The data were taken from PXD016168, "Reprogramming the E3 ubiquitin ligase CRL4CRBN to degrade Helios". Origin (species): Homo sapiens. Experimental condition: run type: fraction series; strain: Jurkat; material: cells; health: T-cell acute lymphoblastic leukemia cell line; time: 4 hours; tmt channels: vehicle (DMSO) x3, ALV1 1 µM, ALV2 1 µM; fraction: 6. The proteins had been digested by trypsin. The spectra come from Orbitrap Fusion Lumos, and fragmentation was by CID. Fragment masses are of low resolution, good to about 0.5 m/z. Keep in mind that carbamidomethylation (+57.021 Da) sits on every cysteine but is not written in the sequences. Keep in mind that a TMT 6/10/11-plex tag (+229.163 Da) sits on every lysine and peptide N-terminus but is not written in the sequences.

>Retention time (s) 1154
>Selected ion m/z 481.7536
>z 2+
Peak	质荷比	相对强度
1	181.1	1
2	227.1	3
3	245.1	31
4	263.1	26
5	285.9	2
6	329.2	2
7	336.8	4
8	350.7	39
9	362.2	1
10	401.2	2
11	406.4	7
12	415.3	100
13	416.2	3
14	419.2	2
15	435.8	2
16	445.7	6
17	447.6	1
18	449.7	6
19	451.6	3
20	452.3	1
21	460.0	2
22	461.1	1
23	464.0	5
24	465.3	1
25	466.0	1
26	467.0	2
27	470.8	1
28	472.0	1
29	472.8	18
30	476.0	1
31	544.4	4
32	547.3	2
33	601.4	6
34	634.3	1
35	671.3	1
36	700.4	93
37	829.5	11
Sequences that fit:
  VSQGVED: 99%
Elemental formula: C37[13C]4H68N9[15N]O16
Bond coverage: 6 of 6
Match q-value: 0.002
Protein match: SUMO-activating enzyme subunit 1 (SAE1, Q9UBE0)
Taxon: Homo sapiens
Observed mass: 961.493 Da
Assignments: 245.1 is y2-H2O; 263.1 is y2; 329.2 is b1; 362.2 is y3; 416.2 is b2; 472.8 is prec-H2O^2; 544.4 is b3; 547.3 is y5; 601.4 is b4; 700.4 is b5; 829.5 is b6